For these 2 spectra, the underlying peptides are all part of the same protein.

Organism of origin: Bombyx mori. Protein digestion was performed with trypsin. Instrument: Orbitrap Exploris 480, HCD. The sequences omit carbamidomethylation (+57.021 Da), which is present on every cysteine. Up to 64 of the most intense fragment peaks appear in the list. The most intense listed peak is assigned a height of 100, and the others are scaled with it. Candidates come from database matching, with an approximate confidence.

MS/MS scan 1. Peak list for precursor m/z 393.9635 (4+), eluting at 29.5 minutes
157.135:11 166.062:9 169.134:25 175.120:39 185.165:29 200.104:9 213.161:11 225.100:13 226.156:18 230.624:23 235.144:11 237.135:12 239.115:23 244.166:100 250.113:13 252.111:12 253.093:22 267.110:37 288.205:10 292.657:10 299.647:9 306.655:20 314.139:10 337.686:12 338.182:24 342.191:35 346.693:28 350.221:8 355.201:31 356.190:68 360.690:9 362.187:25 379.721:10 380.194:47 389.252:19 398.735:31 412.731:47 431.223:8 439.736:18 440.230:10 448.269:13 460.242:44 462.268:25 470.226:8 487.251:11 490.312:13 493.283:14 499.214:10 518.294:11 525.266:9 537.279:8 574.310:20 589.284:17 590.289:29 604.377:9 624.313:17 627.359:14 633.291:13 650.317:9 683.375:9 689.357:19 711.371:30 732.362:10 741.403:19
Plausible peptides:
* LVHSHHLVYNEPK (0.99)
Peak identities: a2 185.165 | b2 213.161 | y2-H2O 226.156 | y2 244.166 | b3 350.221 | y3-H2O 355.201 | b6++ 356.190 | b7++ 412.731 | b8++ 462.268 | y4-NH3 470.226 | y4 487.251 | b5 574.310 | y5-NH3 633.291 | y5 650.317 | a6 683.375 | b6 711.371 | y6-NH3 732.362

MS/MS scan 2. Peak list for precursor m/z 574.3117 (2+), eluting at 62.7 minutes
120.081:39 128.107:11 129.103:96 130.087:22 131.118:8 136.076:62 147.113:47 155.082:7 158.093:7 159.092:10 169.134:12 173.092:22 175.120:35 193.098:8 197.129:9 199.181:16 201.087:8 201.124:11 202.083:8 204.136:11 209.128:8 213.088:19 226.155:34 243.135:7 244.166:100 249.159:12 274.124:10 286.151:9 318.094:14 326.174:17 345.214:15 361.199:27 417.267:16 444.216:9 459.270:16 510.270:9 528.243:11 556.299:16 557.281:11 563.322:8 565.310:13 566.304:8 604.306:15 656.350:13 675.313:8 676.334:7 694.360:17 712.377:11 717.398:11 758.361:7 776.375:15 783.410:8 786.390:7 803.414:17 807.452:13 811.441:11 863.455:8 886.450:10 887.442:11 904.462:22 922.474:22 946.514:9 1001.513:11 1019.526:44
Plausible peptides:
* KPDIMAFTPK (0.99)
Peak identities: imm. F 120.081 | y1-H2O 129.103 | y1-NH3 130.087 | y1 147.113 | b2-NH3 209.128 | int PD 213.088 | b2 226.155 | y2 244.166 | int PDI 326.174 | y3 345.214 | y9++ 510.270 | y5 563.322 | prec-H2O++ 565.310 | b6 656.350 | y6 694.360 | b7-NH3 786.390 | b7 803.414 | y7 807.452 | b8-H2O 886.450 | b8-NH3 887.442 | b8 904.462 | y8 922.474 | b9 1001.513 | y9 1019.526

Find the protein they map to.
Flavin-containing monooxygenase (FMO1, D7PGZ3).

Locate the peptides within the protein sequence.
LVHSHHLVYNEPK (242-254), KPDIMAFTPK (262-271).

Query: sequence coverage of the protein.
The coverage comes to 23 of 459 residues, or 5%.